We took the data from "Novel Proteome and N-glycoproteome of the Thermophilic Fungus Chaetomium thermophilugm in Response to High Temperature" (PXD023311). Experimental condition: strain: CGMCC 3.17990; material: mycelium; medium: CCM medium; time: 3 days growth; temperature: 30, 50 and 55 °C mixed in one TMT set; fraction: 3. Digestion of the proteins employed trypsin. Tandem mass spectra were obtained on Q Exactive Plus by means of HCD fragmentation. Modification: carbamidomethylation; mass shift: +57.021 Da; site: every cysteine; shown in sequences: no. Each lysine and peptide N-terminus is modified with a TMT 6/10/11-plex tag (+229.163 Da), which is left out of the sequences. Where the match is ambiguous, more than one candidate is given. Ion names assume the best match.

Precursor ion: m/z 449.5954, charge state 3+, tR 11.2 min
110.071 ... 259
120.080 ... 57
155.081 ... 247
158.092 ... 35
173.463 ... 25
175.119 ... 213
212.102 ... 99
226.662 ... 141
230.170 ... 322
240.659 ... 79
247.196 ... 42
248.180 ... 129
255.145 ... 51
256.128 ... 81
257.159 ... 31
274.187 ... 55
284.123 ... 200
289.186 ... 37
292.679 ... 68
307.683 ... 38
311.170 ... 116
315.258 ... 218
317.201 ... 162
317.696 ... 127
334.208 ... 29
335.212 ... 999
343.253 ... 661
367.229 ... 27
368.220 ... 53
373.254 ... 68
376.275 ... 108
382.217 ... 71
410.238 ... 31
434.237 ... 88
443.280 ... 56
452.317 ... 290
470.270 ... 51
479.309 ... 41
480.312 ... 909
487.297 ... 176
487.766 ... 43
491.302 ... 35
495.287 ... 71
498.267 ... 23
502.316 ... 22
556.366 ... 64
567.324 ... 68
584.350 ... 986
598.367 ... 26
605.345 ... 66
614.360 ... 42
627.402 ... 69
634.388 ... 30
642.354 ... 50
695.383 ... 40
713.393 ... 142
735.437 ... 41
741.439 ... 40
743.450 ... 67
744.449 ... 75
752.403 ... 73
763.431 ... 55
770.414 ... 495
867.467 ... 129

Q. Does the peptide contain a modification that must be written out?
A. No, nothing to report.

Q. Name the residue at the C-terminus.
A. Arginine (R)

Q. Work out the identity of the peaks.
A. 175.119 -> y1 +R; 274.187 -> y2 +V; 373.254 -> y3 +V; 487.297 -> y4 +N; 584.350 -> y5 +P; 292.679 -> y5^2; 713.393 -> y6 +E; 770.414 -> y7 +G; 867.467 -> y8 +P; 434.237 -> y8^2; 343.253 -> b1 +L; 480.312 -> b2 +H; 240.659 -> b2^2; 289.186 -> b3^2 +P; 634.388 -> b4 +G; 317.696 -> b4^2; 763.431 -> b5 +E; 382.217 -> b5^2; 487.766 -> b7^2 +PN; 158.092 -> y1-NH3; 257.159 -> y2-NH3; 470.270 -> y4-NH3; 567.324 -> y5-NH3; 695.383 -> y6-H2O; 752.403 -> y7-H2O; 315.258 -> a1; 452.317 -> a2; 735.437 -> a5; 155.081 -> internal PG; 212.102 -> internal PN; 284.123 -> internal PGE; 311.170 -> internal PNV; 410.238 -> internal PNVV; 110.071 -> imm. H; 230.170 -> intact tag

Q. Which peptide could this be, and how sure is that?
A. LHPGEPNVVR (confidence 0.99)

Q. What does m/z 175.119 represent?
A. m/z 175.119 = y1; the last residue (R), charge 1+.

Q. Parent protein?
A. Type 2C protein phosphatase-like protein (CTHT_0005940, G0RY99, Chaetomium thermophilum), residues 390 to 399.